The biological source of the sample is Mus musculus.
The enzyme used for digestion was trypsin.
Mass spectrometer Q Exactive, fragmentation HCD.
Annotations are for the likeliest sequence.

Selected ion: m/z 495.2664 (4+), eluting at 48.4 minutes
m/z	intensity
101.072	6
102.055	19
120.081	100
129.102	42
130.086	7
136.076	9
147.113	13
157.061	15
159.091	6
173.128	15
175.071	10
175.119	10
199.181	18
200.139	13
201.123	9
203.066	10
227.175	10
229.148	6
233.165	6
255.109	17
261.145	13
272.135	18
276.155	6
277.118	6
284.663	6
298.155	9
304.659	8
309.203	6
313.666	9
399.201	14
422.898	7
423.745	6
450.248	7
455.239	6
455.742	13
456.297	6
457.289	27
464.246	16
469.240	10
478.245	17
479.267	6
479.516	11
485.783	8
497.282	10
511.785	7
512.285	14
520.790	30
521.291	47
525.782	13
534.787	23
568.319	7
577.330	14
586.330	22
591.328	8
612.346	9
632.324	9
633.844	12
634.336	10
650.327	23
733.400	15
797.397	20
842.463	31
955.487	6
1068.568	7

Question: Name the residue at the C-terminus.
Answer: Lysine (K).

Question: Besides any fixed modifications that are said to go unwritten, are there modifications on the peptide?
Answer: Yes. To be listed: oxidation on M14.

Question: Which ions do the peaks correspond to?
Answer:
147.113,y1
450.248,y3
521.291,y4
261.145,y4++
650.327,y5
797.397,y6
399.201,y6++
455.742,y7++
512.285,y8++
612.346,y10++
272.135,b2
497.282,b4
313.666,b5++
955.487,b8
478.245,b8++
1068.568,b9
534.787,b9++
591.328,b10++
129.102,y1-H2O
130.086,y1-NH3
457.289,y4-CH4SO
229.148,y4-CH4SO++
586.330,y5-CH4SO
632.324,y5-H2O
733.400,y6-CH4SO
423.745,y7-CH4SO++
255.109,b2-NH3
479.267,b4-H2O
304.659,b5-H2O++
469.240,b8-H2O++
525.782,b9-H2O++
173.128,internal SL-CO
199.181,internal LL-CO
201.123,internal SL
227.175,internal LL
277.118,internal FE
102.055,imm E
120.081,imm F

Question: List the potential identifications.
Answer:
1. DRPKEESLLLFEAM(ox)RK	confident, 99%

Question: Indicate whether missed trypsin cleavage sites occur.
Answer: 2, C-terminal to K4 and R15.